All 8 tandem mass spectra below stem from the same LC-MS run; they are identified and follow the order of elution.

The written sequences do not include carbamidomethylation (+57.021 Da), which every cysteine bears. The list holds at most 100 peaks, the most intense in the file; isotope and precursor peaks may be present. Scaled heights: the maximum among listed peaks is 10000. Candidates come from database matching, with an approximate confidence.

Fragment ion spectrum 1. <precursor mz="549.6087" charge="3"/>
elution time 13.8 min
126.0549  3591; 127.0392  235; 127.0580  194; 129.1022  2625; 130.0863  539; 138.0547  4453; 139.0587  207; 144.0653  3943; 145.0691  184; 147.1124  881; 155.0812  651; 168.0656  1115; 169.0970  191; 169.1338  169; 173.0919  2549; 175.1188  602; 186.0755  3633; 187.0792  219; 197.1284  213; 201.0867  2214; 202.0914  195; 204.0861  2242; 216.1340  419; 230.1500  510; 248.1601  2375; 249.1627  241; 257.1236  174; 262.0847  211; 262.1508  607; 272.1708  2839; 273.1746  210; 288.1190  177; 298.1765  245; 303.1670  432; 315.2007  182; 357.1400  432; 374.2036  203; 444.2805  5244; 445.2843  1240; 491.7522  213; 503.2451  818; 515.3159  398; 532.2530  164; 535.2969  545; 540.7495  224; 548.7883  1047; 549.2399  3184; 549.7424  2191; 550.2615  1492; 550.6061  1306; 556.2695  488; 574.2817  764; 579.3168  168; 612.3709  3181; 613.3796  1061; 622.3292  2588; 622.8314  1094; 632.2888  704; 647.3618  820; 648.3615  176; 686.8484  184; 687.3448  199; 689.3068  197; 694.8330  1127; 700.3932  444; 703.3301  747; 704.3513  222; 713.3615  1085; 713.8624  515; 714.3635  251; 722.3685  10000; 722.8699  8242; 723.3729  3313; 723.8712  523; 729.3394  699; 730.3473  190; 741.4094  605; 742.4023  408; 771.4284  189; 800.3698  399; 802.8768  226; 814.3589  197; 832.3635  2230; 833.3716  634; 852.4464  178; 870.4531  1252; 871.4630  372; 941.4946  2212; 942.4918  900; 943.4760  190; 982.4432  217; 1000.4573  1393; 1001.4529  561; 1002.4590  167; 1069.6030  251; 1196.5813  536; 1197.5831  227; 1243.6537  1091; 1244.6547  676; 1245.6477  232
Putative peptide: AESSKAEEPAPVTK and O-linked sugar of composition HexNAc1 (+203.079 Da), position not fixed by the fragments, probability 90%
Peaks accounted for: 129.1022 (y1-H2O); 130.0863 (y1-NH3); 138.0547 (HexNAc fragment); 139.0587 (HexNAc fragment isotope); 144.0653 (HexNAc fragment); 145.0691 (HexNAc fragment isotope); 147.1124 (y1); 168.0656 (HexNAc-2H2O); 169.0970 (internal PA); 169.1338 (internal PV-CO); 173.0919 (a2); 186.0755 (HexNAc-H2O); 187.0792 (HexNAc-H2O isotope); 197.1284 (internal PV); 201.0867 (b2); 202.0914 (b2 isotope); 204.0861 (HexNAc); 216.1340 (internal SK); 230.1500 (y2-H2O); 248.1601 (y2); 249.1627 (y2 isotope); 288.1190 (b3); 298.1765 (y6-NH3 2+); 303.1670 (internal SSK); 357.1400 (b4-H2O); 374.2036 (internal SSKA); 444.2805 (y4); 445.2843 (y4 isotope); 503.2451 (b5); 515.3159 (y5); 535.2969 (y10 2+); 540.7495 (b11-NH3 2+); 556.2695 (b6-H2O); 574.2817 (b6); 612.3709 (y6); 613.3796 (y6 isotope); 622.3292 (y12 2+); 622.8314 (y12 2+ isotope); 686.8484 (y13 2+); 687.3448 (y13 2+ isotope); 703.3301 (b7); 722.3685 (Y0 2+); 722.8699 (Y0 2+ isotope); 723.3729 (Y0 2+ 2nd isotope); 723.8712 (Y0 2+ 3rd isotope); 741.4094 (y7); 814.3589 (b8-H2O); 832.3635 (b8); 833.3716 (b8 isotope); 852.4464 (y8-H2O); 870.4531 (y8); 871.4630 (y8 isotope); 941.4946 (y9); 942.4918 (y9 isotope); 982.4432 (b10-H2O); 1000.4573 (b10); 1001.4529 (b10 isotope); 1002.4590 (b10 2nd isotope); 1069.6030 (y10); 1196.5813 (b12); 1197.5831 (b12 isotope); 1243.6537 (y12); 1244.6547 (y12 isotope); 1245.6477 (y12 2nd isotope)

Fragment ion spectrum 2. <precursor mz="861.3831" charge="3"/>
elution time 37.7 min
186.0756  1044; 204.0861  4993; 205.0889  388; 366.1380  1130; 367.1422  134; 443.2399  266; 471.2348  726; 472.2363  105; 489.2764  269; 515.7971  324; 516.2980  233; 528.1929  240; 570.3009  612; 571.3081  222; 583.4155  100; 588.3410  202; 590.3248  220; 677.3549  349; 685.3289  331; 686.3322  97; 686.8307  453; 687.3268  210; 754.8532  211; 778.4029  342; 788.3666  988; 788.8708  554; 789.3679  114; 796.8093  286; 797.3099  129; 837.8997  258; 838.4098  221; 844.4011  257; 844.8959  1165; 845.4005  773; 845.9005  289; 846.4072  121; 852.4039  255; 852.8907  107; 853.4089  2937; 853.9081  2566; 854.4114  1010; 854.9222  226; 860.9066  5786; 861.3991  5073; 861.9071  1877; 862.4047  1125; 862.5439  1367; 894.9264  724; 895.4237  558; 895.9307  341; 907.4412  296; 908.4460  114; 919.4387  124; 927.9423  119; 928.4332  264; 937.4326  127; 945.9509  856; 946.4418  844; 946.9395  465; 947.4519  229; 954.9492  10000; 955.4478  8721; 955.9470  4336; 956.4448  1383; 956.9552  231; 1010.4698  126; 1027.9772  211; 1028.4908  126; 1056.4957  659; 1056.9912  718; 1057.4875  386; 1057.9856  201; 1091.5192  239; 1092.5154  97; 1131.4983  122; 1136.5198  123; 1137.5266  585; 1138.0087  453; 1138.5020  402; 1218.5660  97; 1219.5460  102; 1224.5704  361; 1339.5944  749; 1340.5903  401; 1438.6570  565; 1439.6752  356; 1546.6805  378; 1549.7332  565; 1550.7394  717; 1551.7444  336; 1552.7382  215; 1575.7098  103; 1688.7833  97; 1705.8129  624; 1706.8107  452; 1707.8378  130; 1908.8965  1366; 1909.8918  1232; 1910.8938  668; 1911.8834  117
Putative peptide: FSVHVDN[+876.3223]ETSTNSLR, probability 90%
Peaks accounted for: 186.0756 (HexNAc-H2O); 204.0861 (HexNAc); 205.0889 (HexNAc isotope); 366.1380 (HexHexNAc); 367.1422 (HexHexNAc isotope); 443.2399 (a4); 471.2348 (b4); 472.2363 (b4 isotope); 489.2764 (y4); 528.1929 (Hex2HexNAc); 570.3009 (b5); 571.3081 (b5 isotope); 590.3248 (y5); 677.3549 (y6); 685.3289 (b6); 686.3322 (b6 isotope); 686.8307 (y12 2+); 687.3268 (y12 2+ isotope); 778.4029 (y7); 853.4089 (Y0 2+); 853.9081 (Y0 2+ isotope); 854.4114 (Y0 2+ 2nd isotope); 907.4412 (y8); 908.4460 (y8 isotope); 954.9492 (Y1 2+); 955.4478 (Y1 2+ isotope); 955.9470 (Y1 2+ 2nd isotope); 956.4448 (Y1 2+ 3rd isotope); 1027.9772 (Y1+Fuc 2+); 1056.4957 (Y2 2+); 1056.9912 (Y2 2+ isotope); 1057.4875 (Y2 2+ 2nd isotope); 1057.9856 (Y2 2+ 3rd isotope); 1136.5198 (y10); 1137.5266 (Y3 2+); 1705.8129 (Y0); 1706.8107 (Y0 isotope); 1908.8965 (Y1); 1909.8918 (Y1 isotope); 1910.8938 (Y1 2nd isotope); 1911.8834 (Y1 3rd isotope)

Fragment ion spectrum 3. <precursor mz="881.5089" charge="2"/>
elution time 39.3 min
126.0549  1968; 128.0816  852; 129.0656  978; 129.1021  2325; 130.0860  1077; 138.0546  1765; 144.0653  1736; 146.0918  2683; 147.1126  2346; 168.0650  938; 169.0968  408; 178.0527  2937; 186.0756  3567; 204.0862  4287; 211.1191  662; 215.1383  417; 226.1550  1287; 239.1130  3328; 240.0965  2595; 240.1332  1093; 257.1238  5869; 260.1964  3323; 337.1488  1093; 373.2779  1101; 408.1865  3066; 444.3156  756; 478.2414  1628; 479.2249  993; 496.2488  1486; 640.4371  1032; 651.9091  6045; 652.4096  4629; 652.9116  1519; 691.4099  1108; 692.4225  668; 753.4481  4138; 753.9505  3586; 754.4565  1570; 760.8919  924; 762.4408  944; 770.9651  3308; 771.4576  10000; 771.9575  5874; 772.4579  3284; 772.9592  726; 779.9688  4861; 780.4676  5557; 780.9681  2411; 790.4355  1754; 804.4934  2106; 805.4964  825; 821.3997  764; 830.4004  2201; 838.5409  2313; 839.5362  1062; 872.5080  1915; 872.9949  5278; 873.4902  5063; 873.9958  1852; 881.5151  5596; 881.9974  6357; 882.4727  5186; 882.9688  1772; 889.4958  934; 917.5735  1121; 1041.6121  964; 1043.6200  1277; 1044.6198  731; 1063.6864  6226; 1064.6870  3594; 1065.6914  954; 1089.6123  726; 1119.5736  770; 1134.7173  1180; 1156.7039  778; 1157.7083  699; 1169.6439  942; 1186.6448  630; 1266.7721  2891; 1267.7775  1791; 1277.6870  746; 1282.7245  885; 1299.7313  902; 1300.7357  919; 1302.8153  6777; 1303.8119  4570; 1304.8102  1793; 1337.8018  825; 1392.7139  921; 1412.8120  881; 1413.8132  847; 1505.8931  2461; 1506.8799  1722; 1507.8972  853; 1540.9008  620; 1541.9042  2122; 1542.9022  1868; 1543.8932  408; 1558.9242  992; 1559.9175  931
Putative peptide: QQPAAPKPT[+203.0794]PVAILK, probability 90%
Peaks accounted for: 129.1021 (y1-H2O); 130.0860 (y1-NH3); 138.0546 (HexNAc fragment); 144.0653 (HexNAc fragment); 147.1126 (y1); 168.0650 (HexNAc-2H2O); 169.0968 (internal PA); 186.0756 (HexNAc-H2O); 204.0862 (HexNAc); 226.1550 (internal PK); 239.1130 (b2-H2O); 240.0965 (b2-NH3); 240.1332 (internal PAA); 257.1238 (b2); 260.1964 (y2); 337.1488 (b3-NH3); 373.2779 (y3); 408.1865 (b4-NH3); 444.3156 (y4); 478.2414 (b5-H2O); 479.2249 (b5-NH3); 496.2488 (b5); 640.4371 (y6); 651.9091 (y13 2+); 652.4096 (y13 2+ isotope); 652.9116 (y13 2+ 2nd isotope); 779.9688 (Y0 2+); 780.4676 (Y0 2+ isotope); 780.9681 (Y0 2+ 2nd isotope); 838.5409 (y8); 1063.6864 (y10); 1064.6870 (y10 isotope); 1065.6914 (y10 2nd isotope); 1134.7173 (y11); 1169.6439 (b12-NH3); 1186.6448 (b12); 1282.7245 (b13-NH3); 1299.7313 (b13); 1300.7357 (b13 isotope); 1302.8153 (y13); 1303.8119 (y13 isotope); 1304.8102 (y13 2nd isotope); 1412.8120 (b14); 1413.8132 (b14 isotope); 1558.9242 (Y0); 1559.9175 (Y0 isotope)

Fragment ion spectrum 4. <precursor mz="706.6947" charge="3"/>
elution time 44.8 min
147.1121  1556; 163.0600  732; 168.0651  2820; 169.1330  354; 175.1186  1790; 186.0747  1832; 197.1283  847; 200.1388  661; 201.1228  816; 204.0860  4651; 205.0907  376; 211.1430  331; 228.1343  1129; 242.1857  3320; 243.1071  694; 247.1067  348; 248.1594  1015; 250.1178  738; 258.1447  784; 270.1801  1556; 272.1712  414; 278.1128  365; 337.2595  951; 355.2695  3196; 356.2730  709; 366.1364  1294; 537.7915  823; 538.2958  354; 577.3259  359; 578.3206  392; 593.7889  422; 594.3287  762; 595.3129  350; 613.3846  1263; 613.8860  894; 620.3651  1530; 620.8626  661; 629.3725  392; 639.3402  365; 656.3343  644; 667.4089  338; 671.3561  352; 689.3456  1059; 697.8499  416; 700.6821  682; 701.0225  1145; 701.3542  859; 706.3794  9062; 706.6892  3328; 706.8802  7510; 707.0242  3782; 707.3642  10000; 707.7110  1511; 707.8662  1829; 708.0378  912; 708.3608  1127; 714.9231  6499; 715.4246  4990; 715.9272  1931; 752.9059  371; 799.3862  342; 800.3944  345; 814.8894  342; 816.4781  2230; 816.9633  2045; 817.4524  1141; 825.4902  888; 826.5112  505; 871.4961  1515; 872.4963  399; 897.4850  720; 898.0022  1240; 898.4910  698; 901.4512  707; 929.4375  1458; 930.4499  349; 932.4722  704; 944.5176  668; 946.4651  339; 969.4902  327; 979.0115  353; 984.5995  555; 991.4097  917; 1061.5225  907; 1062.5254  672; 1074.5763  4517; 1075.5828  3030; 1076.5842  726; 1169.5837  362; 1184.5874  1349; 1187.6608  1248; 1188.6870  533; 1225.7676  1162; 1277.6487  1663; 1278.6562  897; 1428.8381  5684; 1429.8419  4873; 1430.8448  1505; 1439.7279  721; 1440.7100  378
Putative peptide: LKIPVN[+892.3172]TTALR, probability 90%
Peaks accounted for: 168.0651 (HexNAc-2H2O); 169.1330 (b3-H2O 2+); 175.1186 (y1); 186.0747 (HexNAc-H2O); 197.1283 (internal PV); 204.0860 (HexNAc); 205.0907 (HexNAc isotope); 211.1430 (internal IP); 242.1857 (b2); 337.2595 (b3-H2O); 355.2695 (b3); 356.2730 (b3 isotope); 366.1364 (HexHexNAc); 613.3846 (Y0 2+); 613.8860 (Y0 2+ isotope); 714.9231 (Y1 2+); 715.4246 (Y1 2+ isotope); 715.9272 (Y1 2+ 2nd isotope); 871.4961 (y8); 872.4963 (y8 isotope); 897.4850 (Y3 2+); 1225.7676 (Y0); 1428.8381 (Y1); 1429.8419 (Y1 isotope); 1430.8448 (Y1 2nd isotope)

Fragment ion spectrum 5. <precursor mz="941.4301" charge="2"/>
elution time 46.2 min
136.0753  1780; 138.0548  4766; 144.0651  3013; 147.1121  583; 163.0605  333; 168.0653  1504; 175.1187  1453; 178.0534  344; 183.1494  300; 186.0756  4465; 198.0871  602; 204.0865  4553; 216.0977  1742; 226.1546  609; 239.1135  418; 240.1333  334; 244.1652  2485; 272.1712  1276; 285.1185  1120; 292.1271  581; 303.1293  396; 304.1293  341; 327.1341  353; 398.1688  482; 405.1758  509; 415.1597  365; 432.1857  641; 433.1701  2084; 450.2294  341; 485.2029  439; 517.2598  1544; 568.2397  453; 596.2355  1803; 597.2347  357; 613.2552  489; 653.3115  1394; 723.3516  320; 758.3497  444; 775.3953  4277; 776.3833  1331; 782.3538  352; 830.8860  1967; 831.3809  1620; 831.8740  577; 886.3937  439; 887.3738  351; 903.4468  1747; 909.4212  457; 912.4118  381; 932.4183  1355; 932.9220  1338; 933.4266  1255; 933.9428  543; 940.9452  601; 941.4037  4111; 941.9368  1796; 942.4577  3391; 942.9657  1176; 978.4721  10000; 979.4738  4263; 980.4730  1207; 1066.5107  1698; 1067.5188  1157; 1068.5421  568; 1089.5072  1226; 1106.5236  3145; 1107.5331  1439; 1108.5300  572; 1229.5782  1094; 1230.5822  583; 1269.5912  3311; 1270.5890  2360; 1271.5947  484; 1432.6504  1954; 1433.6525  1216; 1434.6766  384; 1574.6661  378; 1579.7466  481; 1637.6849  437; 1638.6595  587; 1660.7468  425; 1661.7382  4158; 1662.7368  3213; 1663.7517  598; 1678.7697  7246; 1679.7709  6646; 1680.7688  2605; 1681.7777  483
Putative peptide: QSSFYYQPVESSTR with O-linked sugar of composition HexNAc1 (+203.079 Da); the site is not settled, probability 90%
Peaks accounted for: 136.0753 (imm. Y); 138.0548 (HexNAc fragment); 144.0651 (HexNAc fragment); 168.0653 (HexNAc-2H2O); 175.1187 (y1); 186.0756 (HexNAc-H2O); 198.0871 (b2-H2O); 204.0865 (HexNAc); 216.0977 (b2); 285.1185 (b3-H2O); 292.1271 (internal YQ); 303.1293 (b3); 327.1341 (internal YY); 398.1688 (internal SFY); 432.1857 (b4-H2O); 433.1701 (b4-NH3); 450.2294 (y4); 485.2029 (internal SSFY); 596.2355 (b5-NH3); 597.2347 (b5-NH3 isotope); 613.2552 (b5); 775.3953 (y7); 903.4468 (y8); 1066.5107 (y9); 1067.5188 (y9 isotope); 1229.5782 (y10); 1230.5822 (y10 isotope); 1678.7697 (Y0); 1679.7709 (Y0 isotope); 1680.7688 (Y0 2nd isotope); 1681.7777 (Y0 3rd isotope)

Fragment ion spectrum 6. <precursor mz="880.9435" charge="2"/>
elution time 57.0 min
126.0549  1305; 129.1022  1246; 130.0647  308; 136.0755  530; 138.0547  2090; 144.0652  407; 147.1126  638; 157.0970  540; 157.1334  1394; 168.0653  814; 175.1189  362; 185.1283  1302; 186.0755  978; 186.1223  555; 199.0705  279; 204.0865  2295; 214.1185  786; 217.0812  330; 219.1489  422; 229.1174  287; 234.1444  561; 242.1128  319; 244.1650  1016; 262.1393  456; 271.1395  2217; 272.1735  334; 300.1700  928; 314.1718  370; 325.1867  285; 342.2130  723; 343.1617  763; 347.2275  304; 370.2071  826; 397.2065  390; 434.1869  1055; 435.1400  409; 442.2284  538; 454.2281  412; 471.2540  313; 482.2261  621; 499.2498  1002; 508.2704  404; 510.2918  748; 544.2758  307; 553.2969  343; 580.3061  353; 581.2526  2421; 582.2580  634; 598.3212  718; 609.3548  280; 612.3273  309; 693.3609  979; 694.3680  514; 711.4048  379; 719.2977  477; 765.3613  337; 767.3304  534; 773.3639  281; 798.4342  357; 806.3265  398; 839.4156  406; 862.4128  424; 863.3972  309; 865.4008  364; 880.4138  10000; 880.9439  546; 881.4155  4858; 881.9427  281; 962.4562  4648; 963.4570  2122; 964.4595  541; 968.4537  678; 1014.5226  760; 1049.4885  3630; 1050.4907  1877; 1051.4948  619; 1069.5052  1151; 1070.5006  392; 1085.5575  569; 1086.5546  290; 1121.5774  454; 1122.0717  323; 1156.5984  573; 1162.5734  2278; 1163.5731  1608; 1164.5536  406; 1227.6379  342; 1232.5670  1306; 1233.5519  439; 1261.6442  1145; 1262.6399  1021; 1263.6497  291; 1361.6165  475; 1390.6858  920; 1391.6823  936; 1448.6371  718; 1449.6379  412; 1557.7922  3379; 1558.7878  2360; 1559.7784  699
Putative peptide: STAAAAATQQLFSYK with O-linked sugar of composition HexNAc1 (+203.079 Da) (unlocalised), probability 90%
Peaks accounted for: 129.1022 (y1-H2O); 136.0755 (imm. Y); 138.0547 (HexNAc fragment); 144.0652 (HexNAc fragment); 147.1126 (y1); 168.0653 (HexNAc-2H2O); 186.0755 (HexNAc-H2O); 204.0865 (HexNAc); 214.1185 (internal AAA); 242.1128 (b3-H2O); 370.2071 (internal QQL); 397.2065 (y3); 471.2540 (internal TQQL); 499.2498 (y8-NH3 2+); 544.2758 (b7); 773.3639 (b9); 880.9439 (prec 2+); 1014.5226 (b11); 1085.5575 (y9); 1086.5546 (y9 isotope); 1156.5984 (y10); 1227.6379 (y11); 1557.7922 (Y0); 1558.7878 (Y0 isotope); 1559.7784 (Y0 2nd isotope)

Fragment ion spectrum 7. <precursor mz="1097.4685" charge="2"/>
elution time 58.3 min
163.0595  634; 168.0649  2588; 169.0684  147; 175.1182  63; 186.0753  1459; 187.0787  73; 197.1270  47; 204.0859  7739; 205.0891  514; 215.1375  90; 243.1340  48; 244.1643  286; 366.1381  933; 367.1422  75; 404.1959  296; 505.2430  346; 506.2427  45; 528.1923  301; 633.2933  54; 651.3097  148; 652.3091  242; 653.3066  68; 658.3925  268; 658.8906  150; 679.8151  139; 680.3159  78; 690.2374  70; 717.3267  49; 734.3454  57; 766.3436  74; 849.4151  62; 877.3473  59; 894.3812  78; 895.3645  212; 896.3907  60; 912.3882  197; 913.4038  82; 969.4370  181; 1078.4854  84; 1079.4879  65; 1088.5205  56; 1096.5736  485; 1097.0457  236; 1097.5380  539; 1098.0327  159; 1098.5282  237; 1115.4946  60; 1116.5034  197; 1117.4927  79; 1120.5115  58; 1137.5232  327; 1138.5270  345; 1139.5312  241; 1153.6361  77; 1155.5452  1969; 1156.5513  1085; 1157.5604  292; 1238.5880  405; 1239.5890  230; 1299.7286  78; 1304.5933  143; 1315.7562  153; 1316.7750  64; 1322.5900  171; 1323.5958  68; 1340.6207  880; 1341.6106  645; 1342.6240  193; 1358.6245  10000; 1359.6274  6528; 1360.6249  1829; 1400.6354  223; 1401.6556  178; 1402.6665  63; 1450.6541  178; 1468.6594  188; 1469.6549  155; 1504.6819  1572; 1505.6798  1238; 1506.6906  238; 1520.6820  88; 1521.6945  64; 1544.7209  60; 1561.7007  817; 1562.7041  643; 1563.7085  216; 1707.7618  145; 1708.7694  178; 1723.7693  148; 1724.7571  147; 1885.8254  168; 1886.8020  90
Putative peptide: ELFN[+1038.3751]FTCPK, probability 90%
Peaks accounted for: 168.0649 (HexNAc-2H2O); 169.0684 (HexNAc-2H2O isotope); 186.0753 (HexNAc-H2O); 187.0787 (HexNAc-H2O isotope); 204.0859 (HexNAc); 205.0891 (HexNAc isotope); 244.1643 (y2); 366.1381 (HexHexNAc); 367.1422 (HexHexNAc isotope); 404.1959 (y3); 505.2430 (y4); 506.2427 (y4 isotope); 528.1923 (Hex2HexNAc); 651.3097 (b5); 652.3091 (y5); 653.3066 (y5 isotope); 679.8151 (Y1 2+); 680.3159 (Y1 2+ isotope); 895.3645 (b7-NH3); 912.3882 (b7); 1155.5452 (Y0); 1156.5513 (Y0 isotope); 1157.5604 (Y0 2nd isotope); 1358.6245 (Y1); 1359.6274 (Y1 isotope); 1360.6249 (Y1 2nd isotope); 1504.6819 (Y1+Fuc); 1505.6798 (Y1+Fuc isotope); 1506.6906 (Y1+Fuc 2nd isotope); 1561.7007 (Y2); 1562.7041 (Y2 isotope); 1563.7085 (Y2 2nd isotope); 1707.7618 (Y2+Fuc); 1708.7694 (Y2+Fuc isotope); 1723.7693 (Y3)

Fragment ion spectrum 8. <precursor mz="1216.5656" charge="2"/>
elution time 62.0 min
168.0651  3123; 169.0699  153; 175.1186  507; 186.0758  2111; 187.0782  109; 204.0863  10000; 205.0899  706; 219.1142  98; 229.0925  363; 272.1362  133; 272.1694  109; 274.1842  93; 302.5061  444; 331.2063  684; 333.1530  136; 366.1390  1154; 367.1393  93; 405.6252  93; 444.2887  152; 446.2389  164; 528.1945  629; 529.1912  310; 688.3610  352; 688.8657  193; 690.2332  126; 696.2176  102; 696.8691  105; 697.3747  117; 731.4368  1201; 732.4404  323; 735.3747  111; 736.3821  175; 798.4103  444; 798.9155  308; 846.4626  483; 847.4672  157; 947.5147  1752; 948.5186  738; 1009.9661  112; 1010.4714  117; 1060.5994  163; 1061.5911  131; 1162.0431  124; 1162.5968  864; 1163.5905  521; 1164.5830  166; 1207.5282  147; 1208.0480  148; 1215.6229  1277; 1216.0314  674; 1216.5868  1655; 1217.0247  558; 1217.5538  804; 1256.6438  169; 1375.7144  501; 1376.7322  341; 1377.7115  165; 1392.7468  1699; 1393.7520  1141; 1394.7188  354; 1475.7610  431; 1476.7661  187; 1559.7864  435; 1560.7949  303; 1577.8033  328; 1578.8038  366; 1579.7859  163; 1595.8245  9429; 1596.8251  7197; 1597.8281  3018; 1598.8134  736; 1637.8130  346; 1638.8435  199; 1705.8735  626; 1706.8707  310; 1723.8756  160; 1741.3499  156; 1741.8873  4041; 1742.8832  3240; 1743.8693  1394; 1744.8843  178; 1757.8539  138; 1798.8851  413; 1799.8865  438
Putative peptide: FAN[+1038.3751]ITDSSIIGVR selected as M+1, probability 90%
Peaks accounted for: 168.0651 (HexNAc-2H2O); 169.0699 (HexNAc-2H2O isotope); 175.1186 (y1); 186.0758 (HexNAc-H2O); 187.0782 (HexNAc-H2O isotope); 204.0863 (HexNAc); 205.0899 (HexNAc isotope); 331.2063 (y3); 333.1530 (b3); 366.1390 (HexHexNAc); 367.1393 (HexHexNAc isotope); 444.2887 (y4); 446.2389 (b4); 528.1945 (Hex2HexNAc); 696.8691 (Y0 2+); 697.3747 (Y0 2+ isotope); 731.4368 (y7); 732.4404 (y7 isotope); 798.4103 (Y1 2+); 798.9155 (Y1 2+ isotope); 846.4626 (y8); 847.4672 (y8 isotope); 947.5147 (y9); 948.5186 (y9 isotope); 1060.5994 (y10); 1392.7468 (Y0); 1393.7520 (Y0 isotope); 1595.8245 (Y1); 1596.8251 (Y1 isotope); 1597.8281 (Y1 2nd isotope); 1741.8873 (Y1+Fuc); 1742.8832 (Y1+Fuc isotope); 1798.8851 (Y2); 1799.8865 (Y2 isotope)

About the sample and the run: The specimen is from Nasonia vitripennis. Proteolysis was carried out with trypsin. Note that the instrument was Q Exactive HF.